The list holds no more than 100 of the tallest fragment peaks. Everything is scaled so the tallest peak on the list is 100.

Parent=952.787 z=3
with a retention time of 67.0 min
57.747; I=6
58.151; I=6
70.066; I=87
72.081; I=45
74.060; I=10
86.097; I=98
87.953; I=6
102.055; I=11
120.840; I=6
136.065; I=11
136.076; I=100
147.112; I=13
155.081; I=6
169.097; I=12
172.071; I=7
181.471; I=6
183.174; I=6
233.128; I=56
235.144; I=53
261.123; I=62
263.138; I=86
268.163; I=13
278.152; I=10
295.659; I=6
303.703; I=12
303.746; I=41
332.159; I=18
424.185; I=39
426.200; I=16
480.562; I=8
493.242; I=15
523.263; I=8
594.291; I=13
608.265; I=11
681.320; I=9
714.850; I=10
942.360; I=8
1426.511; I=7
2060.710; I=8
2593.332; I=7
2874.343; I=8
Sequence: VYYPAPGLSNETLPYYVSAYDTNMK - 90%
Modified residues: none
Elemental formula: C132H190N28O41S
Theoretical neutral mass: 2855.3364 Da
Intensity explained: 76%
Bonds covered: 7 of 24
Protein match: Ribonucleoside-diphosphate reductase (FTRO_0060910, A0A3F3H4H7)
Residues: 614-638
Protein's organism: Fructobacillus tropaeoli
Measured neutral mass: 2855.339 Da
Residues whose order the peaks leave open: V1-Y2, P4-A5, P6-Y20, T22-N23
What each peak is: 147.112 = y1 | 74.060 = y1 2+ | 278.152 = y2 | 493.242 = y4 | 608.265 = y5 | 263.138 = b2 | 426.200 = b3 | 594.291 = b5 | 261.123 = y2-NH3 | 235.144 = a2 | 155.081 = int. PG | 169.097 = int. PA | 268.163 = int. PGL | 332.159 = int. YPA | 424.185 = int. YYP | 681.320 = int. PYYVSA | 70.066 = imm P | 72.081 = imm V | 86.097 = imm L/I | 102.055 = imm E | 136.076 = imm Y

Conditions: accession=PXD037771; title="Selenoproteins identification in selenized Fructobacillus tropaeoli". This sample is of Fructobacillus tropaeoli origin. Recorded for this sample: strain: CRL 2034; material: cell-free extract; medium: MRSf; time: 24 h growth; extract: size-exclusion chromatography selenium peak fraction, trypsin digest. Digestion of the proteins employed trypsin. Peptides were fragmented with HCD and the spectra were recorded on Q Exactive HF.